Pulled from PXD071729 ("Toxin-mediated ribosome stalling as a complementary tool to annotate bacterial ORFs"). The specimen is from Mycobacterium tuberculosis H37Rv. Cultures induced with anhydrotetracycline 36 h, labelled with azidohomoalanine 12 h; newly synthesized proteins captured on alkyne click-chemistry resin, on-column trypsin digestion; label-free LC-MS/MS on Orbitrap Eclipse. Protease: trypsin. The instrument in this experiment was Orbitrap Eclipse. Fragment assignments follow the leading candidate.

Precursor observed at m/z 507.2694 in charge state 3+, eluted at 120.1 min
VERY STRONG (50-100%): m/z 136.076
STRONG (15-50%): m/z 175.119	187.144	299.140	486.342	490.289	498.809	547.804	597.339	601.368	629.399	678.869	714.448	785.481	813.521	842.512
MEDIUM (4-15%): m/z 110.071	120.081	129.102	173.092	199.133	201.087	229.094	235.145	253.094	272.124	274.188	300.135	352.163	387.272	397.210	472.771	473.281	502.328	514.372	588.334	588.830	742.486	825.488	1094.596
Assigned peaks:
175.119 y1
274.188 y2
387.272 y3
486.342 y4
601.368 y5
714.448 y6
842.512 y7
490.289 y8++
1094.596 y9
547.804 y9++
597.339 y10++
678.869 y11++
825.488 y7-NH3
588.334 y10-H2O++
588.830 y10-NH3++
299.140 a2
253.094 int DH
352.163 int VDH
110.071 Imm-H
136.076 Imm-Y
Interpretation: YYVDHQLDVIVR, 0.99
Modified residues: none
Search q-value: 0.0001
Source protein: DNA gyrase subunit A (gyrA, P9WG47)
Location: 364-375
Species: Mycobacterium tuberculosis
Residues the ladder does not order: none